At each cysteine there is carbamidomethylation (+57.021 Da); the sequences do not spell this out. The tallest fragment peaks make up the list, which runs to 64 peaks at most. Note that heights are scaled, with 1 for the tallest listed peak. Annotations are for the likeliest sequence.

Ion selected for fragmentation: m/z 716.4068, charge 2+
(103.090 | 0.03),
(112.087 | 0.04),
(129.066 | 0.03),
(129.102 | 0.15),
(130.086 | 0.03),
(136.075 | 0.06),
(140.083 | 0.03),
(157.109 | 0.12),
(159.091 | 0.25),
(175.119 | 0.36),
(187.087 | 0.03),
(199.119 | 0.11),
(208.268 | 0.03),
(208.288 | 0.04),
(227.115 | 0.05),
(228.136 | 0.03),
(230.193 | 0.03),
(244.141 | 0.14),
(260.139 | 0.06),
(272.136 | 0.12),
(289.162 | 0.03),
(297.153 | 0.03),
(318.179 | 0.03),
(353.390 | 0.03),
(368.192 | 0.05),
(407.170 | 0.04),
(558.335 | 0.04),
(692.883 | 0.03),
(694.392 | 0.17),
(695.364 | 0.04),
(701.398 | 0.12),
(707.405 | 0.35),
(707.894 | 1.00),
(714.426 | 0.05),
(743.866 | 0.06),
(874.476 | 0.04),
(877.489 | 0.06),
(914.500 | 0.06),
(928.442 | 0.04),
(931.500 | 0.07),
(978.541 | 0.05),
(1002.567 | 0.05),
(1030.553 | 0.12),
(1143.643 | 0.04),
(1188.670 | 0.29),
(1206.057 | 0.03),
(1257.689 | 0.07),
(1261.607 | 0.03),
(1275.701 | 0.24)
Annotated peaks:
mz,ion
112.09,imm. R-NH3
136.08,imm. Y
157.11,y1-H2O
175.12,y1
227.12,b2-NH3
228.14,int LN
244.14,b2
272.14,y2-NH3
289.16,y2
558.34,y5
707.41,precursor-H2O++
707.89,precursor-NH3++
714.43,y7
874.48,b8
877.49,y8
931.50,b9
978.54,y9
1002.57,a10
1030.55,b10
1143.64,b11
1188.67,y11
1257.69,b12
1275.70,y12
Putative peptide: RSPLTYGVGVLNR [very strong, 99%]
Modifications: none
Theoretical neutral mass: 1430.7994 Da
Error: -0.2 ppm
Intensity explained: 68%
Bond coverage: 10 of 12
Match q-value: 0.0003

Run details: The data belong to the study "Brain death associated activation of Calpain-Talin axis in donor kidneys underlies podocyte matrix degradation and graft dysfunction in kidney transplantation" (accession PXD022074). The sample under study is from Homo sapiens. Protease for the digest: trypsin. MS/MS acquired on Q Exactive HF.